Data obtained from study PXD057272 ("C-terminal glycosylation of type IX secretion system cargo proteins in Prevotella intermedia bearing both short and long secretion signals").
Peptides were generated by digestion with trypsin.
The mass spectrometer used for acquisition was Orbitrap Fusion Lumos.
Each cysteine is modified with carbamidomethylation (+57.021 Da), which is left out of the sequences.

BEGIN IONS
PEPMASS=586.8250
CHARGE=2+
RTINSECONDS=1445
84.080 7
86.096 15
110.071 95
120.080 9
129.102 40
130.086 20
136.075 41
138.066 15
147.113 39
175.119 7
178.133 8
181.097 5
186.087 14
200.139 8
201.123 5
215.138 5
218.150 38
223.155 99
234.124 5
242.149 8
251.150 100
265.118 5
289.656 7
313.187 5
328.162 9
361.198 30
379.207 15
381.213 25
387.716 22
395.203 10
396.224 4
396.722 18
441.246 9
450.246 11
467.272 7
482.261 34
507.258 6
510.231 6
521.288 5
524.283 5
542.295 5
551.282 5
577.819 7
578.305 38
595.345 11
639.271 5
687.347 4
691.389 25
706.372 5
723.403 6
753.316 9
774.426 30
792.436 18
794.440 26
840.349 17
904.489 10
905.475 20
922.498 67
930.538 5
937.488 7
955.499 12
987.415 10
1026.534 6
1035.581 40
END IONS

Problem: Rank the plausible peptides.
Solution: HLQAQITYAK (prob. 99%)

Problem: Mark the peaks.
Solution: 84.080 -> K-NH3 immonium, 86.096 -> L/I immonium, 110.071 -> H immonium, 129.102 -> y1-H2O, 130.086 -> y1-NH3, 136.075 -> Y immonium, 147.113 -> y1, 200.139 -> y2-H2O, 201.123 -> y2-NH3, 215.138 -> IT internal, 218.150 -> y2, 223.155 -> a2, 242.149 -> LQ internal, 251.150 -> b2, 265.118 -> TY internal, 289.656 -> b5++, 313.187 -> LQA internal, 328.162 -> QAQ internal, 361.198 -> b3-H2O, 379.207 -> b3, 381.213 -> y3, 387.716 -> b7-H2O++, 396.722 -> b7++, 441.246 -> LQAQ internal, 450.246 -> b4, 482.261 -> y4, 577.819 -> prec-H2O++, 578.305 -> b5, 595.345 -> y5, 691.389 -> b6, 706.372 -> y6-NH3, 723.403 -> y6, 774.426 -> b7-H2O, 792.436 -> b7, 794.440 -> y7, 904.489 -> y8-H2O, 905.475 -> y8-NH3, 922.498 -> y8, 937.488 -> b8-H2O, 955.499 -> b8, 1026.534 -> b9, 1035.581 -> y9

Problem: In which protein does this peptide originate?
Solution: Serine protease (CTM62_12530, A0A2D3LAG3), residues 339 to 348; the same sequence is also encoded elsewhere (other genes: 12).

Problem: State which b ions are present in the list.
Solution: b2, b3, b4, b5, b6, b7, b8 and b9.

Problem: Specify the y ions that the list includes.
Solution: y1, y2, y3, y4, y5, y6, y7, y8 and y9.